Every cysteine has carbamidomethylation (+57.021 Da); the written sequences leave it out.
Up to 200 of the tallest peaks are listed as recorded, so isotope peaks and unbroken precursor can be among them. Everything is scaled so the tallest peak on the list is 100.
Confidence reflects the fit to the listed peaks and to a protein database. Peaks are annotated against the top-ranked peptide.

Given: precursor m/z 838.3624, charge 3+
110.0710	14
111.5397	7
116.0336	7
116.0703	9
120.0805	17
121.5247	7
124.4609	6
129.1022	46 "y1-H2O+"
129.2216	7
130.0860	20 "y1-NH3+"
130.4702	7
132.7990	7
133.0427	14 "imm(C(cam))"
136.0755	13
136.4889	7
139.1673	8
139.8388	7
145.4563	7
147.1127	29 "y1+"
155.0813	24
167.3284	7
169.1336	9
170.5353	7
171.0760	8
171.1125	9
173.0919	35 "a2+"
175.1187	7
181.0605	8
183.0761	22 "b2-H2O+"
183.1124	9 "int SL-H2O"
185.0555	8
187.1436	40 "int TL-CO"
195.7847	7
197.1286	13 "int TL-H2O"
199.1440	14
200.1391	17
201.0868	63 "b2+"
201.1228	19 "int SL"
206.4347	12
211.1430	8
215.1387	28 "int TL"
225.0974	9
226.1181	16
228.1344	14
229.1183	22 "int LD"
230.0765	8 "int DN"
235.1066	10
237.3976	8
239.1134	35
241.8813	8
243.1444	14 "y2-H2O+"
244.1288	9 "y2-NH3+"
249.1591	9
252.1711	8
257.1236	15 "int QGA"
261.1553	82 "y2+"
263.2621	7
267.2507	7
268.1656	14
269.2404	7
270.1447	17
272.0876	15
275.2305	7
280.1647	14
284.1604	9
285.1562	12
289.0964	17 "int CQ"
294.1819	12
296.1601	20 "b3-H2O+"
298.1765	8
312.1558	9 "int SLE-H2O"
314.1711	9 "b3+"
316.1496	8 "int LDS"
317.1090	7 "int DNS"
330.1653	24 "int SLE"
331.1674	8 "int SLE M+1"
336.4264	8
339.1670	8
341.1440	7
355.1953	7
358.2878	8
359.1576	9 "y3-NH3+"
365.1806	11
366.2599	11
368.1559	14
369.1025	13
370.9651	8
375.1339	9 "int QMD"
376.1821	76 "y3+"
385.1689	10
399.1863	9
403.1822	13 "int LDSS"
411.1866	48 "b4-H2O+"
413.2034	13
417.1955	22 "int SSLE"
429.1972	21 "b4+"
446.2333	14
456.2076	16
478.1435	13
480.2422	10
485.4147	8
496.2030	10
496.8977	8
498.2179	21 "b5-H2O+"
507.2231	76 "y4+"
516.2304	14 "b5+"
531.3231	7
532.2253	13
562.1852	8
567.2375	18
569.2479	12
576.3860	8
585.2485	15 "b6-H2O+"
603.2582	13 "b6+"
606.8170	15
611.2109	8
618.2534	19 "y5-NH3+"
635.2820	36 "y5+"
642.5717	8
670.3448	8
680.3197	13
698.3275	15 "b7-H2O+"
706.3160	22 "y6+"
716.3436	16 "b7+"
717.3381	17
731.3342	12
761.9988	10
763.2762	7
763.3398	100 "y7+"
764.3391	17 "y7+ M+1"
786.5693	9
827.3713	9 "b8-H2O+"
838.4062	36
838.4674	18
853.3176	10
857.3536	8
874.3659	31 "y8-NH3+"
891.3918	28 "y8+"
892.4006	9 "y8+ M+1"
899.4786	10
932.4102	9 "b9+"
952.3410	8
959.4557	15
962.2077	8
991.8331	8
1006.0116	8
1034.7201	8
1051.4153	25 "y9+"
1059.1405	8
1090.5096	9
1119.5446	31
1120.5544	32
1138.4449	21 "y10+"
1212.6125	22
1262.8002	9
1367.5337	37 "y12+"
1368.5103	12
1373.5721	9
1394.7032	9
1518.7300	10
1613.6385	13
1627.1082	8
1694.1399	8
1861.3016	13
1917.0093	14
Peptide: EALDSSLESTLDNSCQGAQMDNK (firm, 99%)
Elemental formula: C98H161N29O44S2
Monoisotopic mass: 2512.0694 Da
Precursor error: -1.6 ppm
Backbone bonds with an ion: 18 of 22
Source protein: Nuclear receptor coactivator 7 (NCOA7, Q8NI08)
Position in protein: 604-626

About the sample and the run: Source organism: Homo sapiens. The sample: clinical group: histologically normal; time: adult; material: testis; extract: basic reversed-phase peptide fractionation; method: basic reversed-phase fractionation, LTQ Orbitrap Elite; fraction: 20. Cleaved with trypsin. MS2 fragmentation method: HCD.